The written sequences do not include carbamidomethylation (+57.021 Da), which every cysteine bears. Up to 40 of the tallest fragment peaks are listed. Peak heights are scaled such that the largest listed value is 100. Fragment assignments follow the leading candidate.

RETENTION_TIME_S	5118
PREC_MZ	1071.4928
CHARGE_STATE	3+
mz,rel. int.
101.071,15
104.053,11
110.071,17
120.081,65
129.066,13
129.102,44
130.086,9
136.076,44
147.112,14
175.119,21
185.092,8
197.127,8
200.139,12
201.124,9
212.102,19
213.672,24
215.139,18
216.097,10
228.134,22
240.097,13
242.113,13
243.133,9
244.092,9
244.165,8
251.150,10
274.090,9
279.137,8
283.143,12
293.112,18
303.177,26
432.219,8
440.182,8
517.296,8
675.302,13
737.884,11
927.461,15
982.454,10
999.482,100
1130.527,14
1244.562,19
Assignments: y_1 = 175.119; y_2 = 303.177; y_3 = 432.219; y_5 = 675.302; y_8 = 999.482; y_9 = 1130.527; y_10 = 1244.562; y_8-NH3 = 982.454; int LN-CO = 200.139; int PN = 212.102; int EI-CO = 215.139; int NE-CO = 216.097; int LN = 228.134; int EI = 243.133; int NE = 244.092; int YE = 293.112; int FYE = 440.182; Q immonium = 101.071; M immonium = 104.053; F immonium = 120.081; Y immonium = 136.076
Best candidate: DNNFNKEQQNAFYEILNMPNLNEEQR, probability 0.90
Mods: none
Elemental formula: C137H206N40O48S
Monoisotopic mass: 3211.4629 Da
Error: -2.0 ppm
Matched intensity: 65%
Bond coverage: 7 of 25
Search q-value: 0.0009
Protein match: Immunoglobulin G-binding protein A (spa, P38507)
Residues: 155-180
Taxon: Staphylococcus aureus

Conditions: The sample under study is from Mus musculus. Sample conditions: strain: Fh1-/- clone 1 cell line; material: cells; genotype: Fh1 knockout; time: 48 hours culture; extract: RIME immunoprecipitation, on-bead tryptic digest. Proteins were subjected to digestion with trypsin. MS2 spectra: HCD, acquired on Q Exactive HF.